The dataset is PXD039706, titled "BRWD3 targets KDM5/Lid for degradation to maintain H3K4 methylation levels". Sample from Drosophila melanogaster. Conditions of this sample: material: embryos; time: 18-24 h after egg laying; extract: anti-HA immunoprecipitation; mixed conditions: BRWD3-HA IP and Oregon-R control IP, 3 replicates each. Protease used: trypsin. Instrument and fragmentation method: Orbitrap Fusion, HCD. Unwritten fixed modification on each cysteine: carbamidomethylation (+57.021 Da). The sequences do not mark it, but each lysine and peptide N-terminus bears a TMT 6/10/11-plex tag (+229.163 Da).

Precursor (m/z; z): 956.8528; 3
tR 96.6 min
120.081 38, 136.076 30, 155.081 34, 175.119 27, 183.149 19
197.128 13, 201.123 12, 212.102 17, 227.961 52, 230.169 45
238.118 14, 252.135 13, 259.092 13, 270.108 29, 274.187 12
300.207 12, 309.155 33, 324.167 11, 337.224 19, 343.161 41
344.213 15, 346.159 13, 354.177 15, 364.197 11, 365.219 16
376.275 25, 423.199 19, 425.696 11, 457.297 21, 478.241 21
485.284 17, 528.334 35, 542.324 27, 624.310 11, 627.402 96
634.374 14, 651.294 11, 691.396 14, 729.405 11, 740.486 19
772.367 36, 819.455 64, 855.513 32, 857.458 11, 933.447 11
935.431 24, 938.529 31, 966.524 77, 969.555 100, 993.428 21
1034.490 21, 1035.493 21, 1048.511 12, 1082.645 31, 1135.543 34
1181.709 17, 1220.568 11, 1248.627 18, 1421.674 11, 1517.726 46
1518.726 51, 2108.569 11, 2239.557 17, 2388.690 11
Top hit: VQAVLDNLVVAPGDLTTCQLEEVR
Est. probability: 0.99
Molecular formula: C121[13C]4H211N32[15N]O41S
Calculated monoisotopic mass: 2867.5265 Da
Backbone bonds with an ion: 15 of 23
Protein: Interleukin enhancer-binding factor 2 homolog (CG5641, Q9VG73)
Position in protein: 81-104
Precursor neutral mass: 2867.537 Da
Peak labels: b7 at 969.555, b4 at 627.402, y13 M+1 at 1518.726, y13 at 1517.726, cleaved tag at 230.169, int LDN at 343.161, b3 at 528.334, y9 at 1135.543, b6 at 855.513, b8 at 1082.645, int PGD at 270.108, y1 at 175.119, y8 M+1 at 1035.493, y8 at 1034.490, b2 at 457.297, b5 at 740.486, y10 at 1248.627, b9 at 1181.709, y2 at 274.187, y7 at 933.447